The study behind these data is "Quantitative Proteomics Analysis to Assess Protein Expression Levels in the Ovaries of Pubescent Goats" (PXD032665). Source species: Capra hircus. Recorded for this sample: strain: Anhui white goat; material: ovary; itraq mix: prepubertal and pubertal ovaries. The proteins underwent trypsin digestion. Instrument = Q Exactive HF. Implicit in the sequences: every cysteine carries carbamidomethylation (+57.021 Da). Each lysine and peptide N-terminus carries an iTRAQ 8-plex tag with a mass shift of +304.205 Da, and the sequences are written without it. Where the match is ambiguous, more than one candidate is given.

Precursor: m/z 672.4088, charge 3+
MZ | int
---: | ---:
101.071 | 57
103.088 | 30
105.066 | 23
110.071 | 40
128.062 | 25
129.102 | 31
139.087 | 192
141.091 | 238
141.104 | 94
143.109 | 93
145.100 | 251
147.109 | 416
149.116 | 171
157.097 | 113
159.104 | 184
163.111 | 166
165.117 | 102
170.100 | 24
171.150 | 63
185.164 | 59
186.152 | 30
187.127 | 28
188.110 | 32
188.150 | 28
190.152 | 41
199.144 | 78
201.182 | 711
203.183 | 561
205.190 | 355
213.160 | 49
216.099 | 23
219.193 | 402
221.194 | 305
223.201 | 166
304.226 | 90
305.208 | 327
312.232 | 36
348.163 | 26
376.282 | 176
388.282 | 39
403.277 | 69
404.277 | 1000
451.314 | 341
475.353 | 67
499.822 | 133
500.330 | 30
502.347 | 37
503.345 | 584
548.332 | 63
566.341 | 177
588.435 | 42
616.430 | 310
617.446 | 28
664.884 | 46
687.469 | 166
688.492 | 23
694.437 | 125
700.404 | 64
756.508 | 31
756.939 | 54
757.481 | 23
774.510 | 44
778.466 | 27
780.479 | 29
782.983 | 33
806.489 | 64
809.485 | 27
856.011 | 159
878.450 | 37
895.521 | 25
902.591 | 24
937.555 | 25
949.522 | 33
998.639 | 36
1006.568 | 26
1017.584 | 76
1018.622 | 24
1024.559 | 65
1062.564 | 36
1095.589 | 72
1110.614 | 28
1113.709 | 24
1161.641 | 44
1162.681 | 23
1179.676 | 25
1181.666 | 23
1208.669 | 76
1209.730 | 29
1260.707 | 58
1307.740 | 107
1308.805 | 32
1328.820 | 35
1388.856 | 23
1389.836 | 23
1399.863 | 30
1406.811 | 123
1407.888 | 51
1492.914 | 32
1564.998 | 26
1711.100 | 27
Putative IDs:
1. VVLASQDKDK (0.99)
Formula: C68[13C]21H155N22[15N]3O26; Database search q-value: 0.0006; Neutral mass: 2014.205 Da; Residues whose order the peaks leave open: Q6-D7
Fragment assignments: 451.314 (y1) | 566.341 (y2) | 998.639 (y3) | 499.822 (y3++) | 664.884 (y6++) | 700.404 (y7++) | 756.939 (y8++) | 806.489 (y9++) | 404.277 (b1) | 503.345 (b2) | 616.430 (b3) | 687.469 (b4) | 774.510 (b5) | 1017.584 (b7) | 548.332 (y2-H2O) | 376.282 (a1) | 475.353 (a2) | 588.435 (a3) | 101.071 (immonium Q) | 305.208 (intact tag)